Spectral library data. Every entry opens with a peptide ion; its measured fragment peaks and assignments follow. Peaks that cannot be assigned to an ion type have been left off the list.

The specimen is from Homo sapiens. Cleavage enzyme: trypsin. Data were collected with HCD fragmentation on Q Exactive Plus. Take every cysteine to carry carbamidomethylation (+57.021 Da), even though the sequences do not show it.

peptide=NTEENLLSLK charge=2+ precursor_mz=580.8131
102.055 393 immonium E
129.102 999 y1-H2O
130.086 471 y1-NH3
147.113 771 y1
188.103 508 a2
198.087 131 b2-H2O
199.071 152 b2-NH3
216.098 487 b2
260.197 122 y2
327.129 118 b3-H2O
339.166 124 int(ENL-H2O)
347.228 602 y3
357.176 102 int(ENL)
460.315 243 y4
573.399 120 y5
687.441 230 y6
798.471 112 y7-H2O
816.480 597 y7
927.519 97 y8-H2O
945.522 428 y8
Match confidence: very strong, 99%

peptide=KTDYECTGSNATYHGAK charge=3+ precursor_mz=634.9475
102.055 129 immonium E
110.071 565 immonium H
129.102 999 y1-H2O
130.086 206 y1-NH3
133.043 277 immonium C(cam)
136.075 384 immonium Y
147.113 427 y1
195.088 89 int(HG)
200.139 88 y2-H2O
212.139 178 b2-H2O
275.171 395 y3
365.191 104 y7-H2O++
394.218 92 y4-H2O
412.230 489 y4
508.242 165 b4
509.185 91 int(TDYE)
575.294 297 y5
619.268 94 b5-H2O
637.282 362 b5
676.340 561 y6
747.376 401 y7
797.308 135 b6
844.390 87 y8-NH3
861.422 281 y8
948.456 143 y9
955.385 127 b8
988.442 106 y10-NH3
1005.474 227 y10
1042.404 82 b9
1106.512 81 y11
Match confidence: very strong, 99%

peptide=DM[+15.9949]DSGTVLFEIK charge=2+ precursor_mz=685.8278
102.055 215 immonium E
120.081 392 immonium F
129.102 624 y1-H2O
130.086 488 y1-NH3
147.112 999 y1
159.076 306 int(GT)
199.071 404 b2-CH4SO
201.123 266 int(TV)
242.187 134 y2-H2O
243.134 91 int(EI)
259.107 141 int(FE-H2O)
260.196 893 y2
263.069 748 b2
277.118 186 int(FE)
314.099 202 b3-CH4SO
371.228 382 y3-H2O
378.095 242 b3
389.238 311 y3
390.199 137 int(LFE)
536.307 572 y4
649.391 401 y5
748.460 279 y6
849.509 102 y7
906.535 367 y8
993.559 367 y9
1090.568 99 y10-H2O
1108.589 618 y10
Match confidence: very strong, 99%

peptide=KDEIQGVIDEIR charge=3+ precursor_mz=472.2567
175.120 441 y1
201.123 267 int(ID-CO)
229.117 192 int(ID)
244.128 286 b2
288.202 576 y2
417.245 448 y3
486.251 236 b4
532.272 995 y4
645.358 999 y5
671.338 231 b6
801.442 268 y7
Match confidence: very strong, 99%

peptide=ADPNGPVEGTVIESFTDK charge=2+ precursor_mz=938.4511
120.081 108 immonium F
129.102 254 y1-H2O
130.086 140 y1-NH3
147.113 190 y1
169.133 213 int(PV-CO)
173.128 483 int(TV-CO)
184.108 140 int(PN-CO)
197.128 153 int(PV)
201.123 517 int(TV)
212.103 679 int(PN)
215.138 107 int(IE-CO)
229.117 191 int(VE)
243.133 115 int(IE)
262.139 231 y2
269.124 387 int(PNG)
312.155 245 int(IES-H2O)
330.165 328 int(IES)
363.186 187 y3
455.184 256 b5
465.246 115 int(PNGPV)
510.255 196 y4
597.287 444 y5
708.320 111 y6-H2O
726.327 395 y6
763.327 102 b8-NH3
836.407 142 y16-H2O++
836.908 440 y16-NH3++
839.412 421 y7
845.420 576 y16++
1039.523 173 y9
1078.544 114 y10-H2O
1096.551 999 y10
1207.576 182 y11-H2O
1225.591 700 y11
1421.717 342 y13
1478.728 335 y14
Match confidence: very strong, 99%